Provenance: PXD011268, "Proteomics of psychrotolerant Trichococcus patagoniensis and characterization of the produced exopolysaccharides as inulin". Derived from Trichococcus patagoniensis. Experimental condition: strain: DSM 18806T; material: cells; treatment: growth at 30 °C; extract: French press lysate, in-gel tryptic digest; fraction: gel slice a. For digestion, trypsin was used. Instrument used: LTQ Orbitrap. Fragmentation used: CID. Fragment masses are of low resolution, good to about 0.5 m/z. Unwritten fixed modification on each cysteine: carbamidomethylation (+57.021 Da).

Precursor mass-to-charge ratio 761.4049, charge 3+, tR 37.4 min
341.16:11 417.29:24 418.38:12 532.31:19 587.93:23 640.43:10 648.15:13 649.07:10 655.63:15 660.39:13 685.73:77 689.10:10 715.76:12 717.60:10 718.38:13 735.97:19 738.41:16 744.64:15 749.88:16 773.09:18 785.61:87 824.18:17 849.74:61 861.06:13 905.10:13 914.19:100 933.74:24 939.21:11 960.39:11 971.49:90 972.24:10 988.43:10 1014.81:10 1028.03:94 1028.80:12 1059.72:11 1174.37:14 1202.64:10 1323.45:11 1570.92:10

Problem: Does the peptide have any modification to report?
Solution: No, none to report.

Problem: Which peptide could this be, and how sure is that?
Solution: NILDEKGPAAVSQWIKDQNR - 99%

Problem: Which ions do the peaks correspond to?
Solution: b(3) = 341.16 | y(3) = 417.29 | y(4) = 532.31 | y(9)++ = 587.93 | y(17)+++ = 648.15 | y(5) = 660.39 | y(18)+++ = 685.73 | y(14)++ = 785.61 | y(15)++ = 849.74 | y(16)-H2O++ = 905.10 | y(16)++ = 914.19 | b(17)++ = 933.74 | y(17)++ = 971.49 | y(18)++ = 1028.03

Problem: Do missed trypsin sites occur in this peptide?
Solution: 2: after K6 and K16.

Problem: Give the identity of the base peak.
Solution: The peak at m/z 914.19 is assigned to y(16)++, which represents the last 16 residues (EKGPAAVSQWIKDQNR), charge 2+.

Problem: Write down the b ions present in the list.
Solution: b3 and b17.